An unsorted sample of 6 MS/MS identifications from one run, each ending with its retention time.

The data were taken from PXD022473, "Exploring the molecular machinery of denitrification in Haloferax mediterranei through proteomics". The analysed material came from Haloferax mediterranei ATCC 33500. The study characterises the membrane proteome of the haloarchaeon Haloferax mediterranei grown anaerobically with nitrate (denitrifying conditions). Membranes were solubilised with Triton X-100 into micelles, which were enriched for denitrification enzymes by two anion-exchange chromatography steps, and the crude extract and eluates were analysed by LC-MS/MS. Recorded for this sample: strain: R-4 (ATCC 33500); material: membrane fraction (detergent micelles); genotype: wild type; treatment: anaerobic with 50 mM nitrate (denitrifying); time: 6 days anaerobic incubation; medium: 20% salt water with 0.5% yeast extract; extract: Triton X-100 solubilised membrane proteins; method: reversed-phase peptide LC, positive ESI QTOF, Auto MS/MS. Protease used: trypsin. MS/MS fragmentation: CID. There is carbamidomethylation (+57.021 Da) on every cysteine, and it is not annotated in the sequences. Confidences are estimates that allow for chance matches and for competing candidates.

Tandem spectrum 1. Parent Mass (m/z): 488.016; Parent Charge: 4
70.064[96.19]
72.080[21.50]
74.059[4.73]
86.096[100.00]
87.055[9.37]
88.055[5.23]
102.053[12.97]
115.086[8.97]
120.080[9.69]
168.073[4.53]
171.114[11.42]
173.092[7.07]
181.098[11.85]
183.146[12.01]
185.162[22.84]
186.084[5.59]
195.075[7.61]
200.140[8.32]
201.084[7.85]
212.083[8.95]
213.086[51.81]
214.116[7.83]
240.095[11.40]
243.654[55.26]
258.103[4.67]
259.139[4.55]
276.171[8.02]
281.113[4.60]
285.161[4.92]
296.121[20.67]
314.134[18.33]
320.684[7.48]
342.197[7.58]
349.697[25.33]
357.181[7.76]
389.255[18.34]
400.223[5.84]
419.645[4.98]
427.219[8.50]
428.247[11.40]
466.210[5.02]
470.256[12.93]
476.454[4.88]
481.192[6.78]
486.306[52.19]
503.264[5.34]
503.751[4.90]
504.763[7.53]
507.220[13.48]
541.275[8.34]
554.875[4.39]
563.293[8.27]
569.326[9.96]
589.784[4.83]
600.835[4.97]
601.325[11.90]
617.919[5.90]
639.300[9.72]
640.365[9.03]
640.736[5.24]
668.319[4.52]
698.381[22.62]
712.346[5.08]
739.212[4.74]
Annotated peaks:
276.17,y2 +TR
389.26,y3 +I
486.31,y4 +P
243.65,y4^2+
601.33,y5 +D
698.38,y6 +P
349.70,y6^2+
342.20,b3 +IVE
470.26,b4 +Q
569.33,b5 +V
640.37,b6 +A
259.14,y2-NH3
185.16,a2
171.11,int VA
213.09,int PD
296.12,int PTD-H2O
314.13,int PTD
427.22,int PTDI
639.30,int PTDIPD
70.06,P immonium
72.08,V immonium
74.06,T immonium
86.10,L/I immonium
87.06,N immonium
102.05,E immonium
Candidates, best first: {"IVEQVAANPTDIPDPITR": "near certain"}
Recorded at 69.0 min

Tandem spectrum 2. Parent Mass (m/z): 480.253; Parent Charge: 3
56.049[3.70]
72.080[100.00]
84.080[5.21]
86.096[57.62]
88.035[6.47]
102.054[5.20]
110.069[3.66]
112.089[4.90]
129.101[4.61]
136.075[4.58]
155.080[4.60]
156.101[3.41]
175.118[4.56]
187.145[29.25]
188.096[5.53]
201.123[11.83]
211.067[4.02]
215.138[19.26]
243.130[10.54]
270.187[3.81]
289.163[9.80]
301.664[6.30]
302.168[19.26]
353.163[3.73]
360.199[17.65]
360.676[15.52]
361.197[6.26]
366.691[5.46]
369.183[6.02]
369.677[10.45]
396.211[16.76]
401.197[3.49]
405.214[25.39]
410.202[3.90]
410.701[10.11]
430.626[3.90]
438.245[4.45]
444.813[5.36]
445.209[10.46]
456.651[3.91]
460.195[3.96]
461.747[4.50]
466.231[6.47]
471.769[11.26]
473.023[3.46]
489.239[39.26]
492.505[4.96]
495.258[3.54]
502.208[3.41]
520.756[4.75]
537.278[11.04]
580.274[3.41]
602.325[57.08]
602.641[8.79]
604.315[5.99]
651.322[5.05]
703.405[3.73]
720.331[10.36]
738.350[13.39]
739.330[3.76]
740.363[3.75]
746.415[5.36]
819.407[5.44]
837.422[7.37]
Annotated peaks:
175.12,y1 +R
289.16,y2 +N
360.20,y3 +A
489.24,y4 +E
602.33,y5 +L
301.66,y5^2+
353.16,b4
537.28,b6 +LA
651.32,b7 +N
738.35,b8 +S
369.68,b8^2+
837.42,b9 +V
720.33,b8-H2O
360.68,b8-H2O^2+
819.41,b9-H2O
410.20,b9-H2O^2+
410.70,b9-NH3^2+
72.08,V immonium
86.10,L/I immonium
102.05,E immonium
110.07,H immonium
Candidates, best first: {"ASGHLANSVLEANR": "near certain"}
Recorded at 33.6 min

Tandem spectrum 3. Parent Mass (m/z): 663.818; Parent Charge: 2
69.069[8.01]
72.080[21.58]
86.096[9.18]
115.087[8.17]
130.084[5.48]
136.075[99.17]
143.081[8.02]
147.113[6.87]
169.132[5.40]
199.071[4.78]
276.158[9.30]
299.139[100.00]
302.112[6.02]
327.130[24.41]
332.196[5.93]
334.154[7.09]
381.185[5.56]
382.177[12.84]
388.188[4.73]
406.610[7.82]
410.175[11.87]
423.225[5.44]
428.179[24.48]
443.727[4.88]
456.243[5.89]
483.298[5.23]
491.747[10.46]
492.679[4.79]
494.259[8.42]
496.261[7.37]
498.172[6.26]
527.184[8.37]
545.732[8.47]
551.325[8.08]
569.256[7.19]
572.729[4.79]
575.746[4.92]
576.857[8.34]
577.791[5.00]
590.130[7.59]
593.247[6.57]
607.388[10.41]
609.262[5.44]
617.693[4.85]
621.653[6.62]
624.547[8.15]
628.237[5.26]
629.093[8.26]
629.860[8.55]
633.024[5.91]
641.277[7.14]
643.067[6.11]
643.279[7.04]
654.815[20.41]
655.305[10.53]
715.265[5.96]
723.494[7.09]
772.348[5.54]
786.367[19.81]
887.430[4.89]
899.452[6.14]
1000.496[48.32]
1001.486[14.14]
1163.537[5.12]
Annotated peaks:
147.11,y1 +K
276.16,y2 +E
423.23,y3 +F
494.26,y4 +A
786.37,y6 +YE
899.45,y7 +L
1000.50,y8 +T
327.13,b2 +YY
428.18,b3 +T
130.08,y1-NH3
491.75,y8-H2O^2+
410.18,b3-H2O
299.14,a2
654.82,prec-H2O^2+
655.31,prec-NH3^2+
86.10,L/I immonium
136.08,Y immonium
Candidates, best first: {"YYTLYEAFEK": "near certain"}
Recorded at 72.8 min

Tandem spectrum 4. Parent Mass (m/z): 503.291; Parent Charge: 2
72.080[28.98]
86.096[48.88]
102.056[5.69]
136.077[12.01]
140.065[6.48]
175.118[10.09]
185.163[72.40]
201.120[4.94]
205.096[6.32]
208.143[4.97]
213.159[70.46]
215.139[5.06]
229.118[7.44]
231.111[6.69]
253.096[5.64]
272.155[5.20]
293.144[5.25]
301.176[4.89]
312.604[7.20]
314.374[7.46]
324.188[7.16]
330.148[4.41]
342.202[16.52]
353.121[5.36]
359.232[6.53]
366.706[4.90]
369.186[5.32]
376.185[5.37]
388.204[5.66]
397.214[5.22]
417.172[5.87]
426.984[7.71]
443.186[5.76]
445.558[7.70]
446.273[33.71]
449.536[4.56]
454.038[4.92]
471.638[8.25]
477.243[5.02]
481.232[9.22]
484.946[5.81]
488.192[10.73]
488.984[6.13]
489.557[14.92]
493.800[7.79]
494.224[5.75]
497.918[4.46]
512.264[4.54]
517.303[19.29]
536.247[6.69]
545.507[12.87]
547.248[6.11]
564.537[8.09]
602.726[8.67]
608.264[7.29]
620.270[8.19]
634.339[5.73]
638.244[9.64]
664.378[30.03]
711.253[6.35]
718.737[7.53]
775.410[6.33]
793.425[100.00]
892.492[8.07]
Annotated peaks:
175.12,y1 +R
446.27,y4 +SLA
517.30,y5 +A
664.38,y6 +F
793.43,y7 +E
397.21,y7^2+
892.49,y8 +V
213.16,b2 +LV
342.20,b3 +E
775.41,y7-H2O
388.20,y7-H2O^2+
324.19,b3-H2O
185.16,a2
229.12,int VE
376.19,int VEF
72.08,V immonium
86.10,L/I immonium
102.06,E immonium
Candidates, best first: {"LVEFASLAR": "near certain"}
Recorded at 62.0 min

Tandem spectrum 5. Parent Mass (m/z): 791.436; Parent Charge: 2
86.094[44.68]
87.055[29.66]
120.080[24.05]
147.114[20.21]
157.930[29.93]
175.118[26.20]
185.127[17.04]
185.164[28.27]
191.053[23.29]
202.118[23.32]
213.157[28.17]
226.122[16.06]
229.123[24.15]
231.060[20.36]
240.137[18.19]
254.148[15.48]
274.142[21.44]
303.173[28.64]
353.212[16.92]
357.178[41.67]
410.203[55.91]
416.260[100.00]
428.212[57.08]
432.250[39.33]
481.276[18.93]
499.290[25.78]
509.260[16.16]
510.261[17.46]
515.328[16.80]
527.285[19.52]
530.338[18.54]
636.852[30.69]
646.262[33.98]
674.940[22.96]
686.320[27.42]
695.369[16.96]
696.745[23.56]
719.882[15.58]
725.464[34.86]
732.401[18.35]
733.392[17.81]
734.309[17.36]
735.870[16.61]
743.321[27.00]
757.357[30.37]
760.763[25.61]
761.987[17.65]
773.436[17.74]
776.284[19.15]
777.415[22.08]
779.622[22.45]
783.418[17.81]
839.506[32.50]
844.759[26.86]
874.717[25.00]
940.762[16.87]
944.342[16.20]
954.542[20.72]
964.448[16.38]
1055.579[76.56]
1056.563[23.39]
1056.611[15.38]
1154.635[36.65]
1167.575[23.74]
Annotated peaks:
175.12,y1 +R
303.17,y2 +Q
416.26,y3 +L
515.33,y4 +V
725.46,y6 +PL
839.51,y7 +N
954.54,y8 +D
1055.58,y9 +T
1154.64,y10 +V
357.18,b3 +ELN
428.21,b4 +A
527.29,b5 +V
410.20,b4-H2O
510.26,b5-NH3
86.09,L/I immonium
87.06,N immonium
Candidates, best first: {"ELNAVTDNPLVLQR": "near certain"}
Recorded at 68.4 min

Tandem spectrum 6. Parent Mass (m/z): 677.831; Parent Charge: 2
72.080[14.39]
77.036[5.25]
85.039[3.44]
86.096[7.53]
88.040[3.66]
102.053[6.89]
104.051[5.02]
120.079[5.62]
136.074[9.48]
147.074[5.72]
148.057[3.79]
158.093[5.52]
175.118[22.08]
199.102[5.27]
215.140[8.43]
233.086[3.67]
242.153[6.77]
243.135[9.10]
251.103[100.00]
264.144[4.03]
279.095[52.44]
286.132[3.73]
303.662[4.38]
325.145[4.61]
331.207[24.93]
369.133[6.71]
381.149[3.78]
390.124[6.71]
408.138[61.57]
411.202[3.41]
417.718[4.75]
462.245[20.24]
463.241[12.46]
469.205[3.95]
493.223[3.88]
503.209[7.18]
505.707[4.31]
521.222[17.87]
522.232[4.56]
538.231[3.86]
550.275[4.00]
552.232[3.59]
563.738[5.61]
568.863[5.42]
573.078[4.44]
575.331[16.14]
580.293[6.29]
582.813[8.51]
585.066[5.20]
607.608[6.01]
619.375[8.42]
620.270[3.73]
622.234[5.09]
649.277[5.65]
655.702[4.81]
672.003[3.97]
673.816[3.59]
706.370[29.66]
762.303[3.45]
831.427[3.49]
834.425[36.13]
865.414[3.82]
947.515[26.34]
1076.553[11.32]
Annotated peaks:
175.12,y1 +R
331.21,y3 +GV
462.25,y4 +M
575.33,y5 +L
706.37,y6 +M
834.43,y7 +Q
417.72,y7^2+
947.52,y8 +I
1076.55,y9 +E
279.10,b2 +DY
408.14,b3 +E
521.22,b4 +I
649.28,b5 +Q
158.09,y1-NH3
390.12,b3-H2O
503.21,b4-H2O
762.30,b6-H2O
88.04,a1
251.10,a2
493.22,a4
72.08,V immonium
86.10,L/I immonium
104.05,M immonium
136.07,Y immonium
Candidates, best first: {"DYEIQMLMGVR": "near certain"}
Recorded at 83.8 min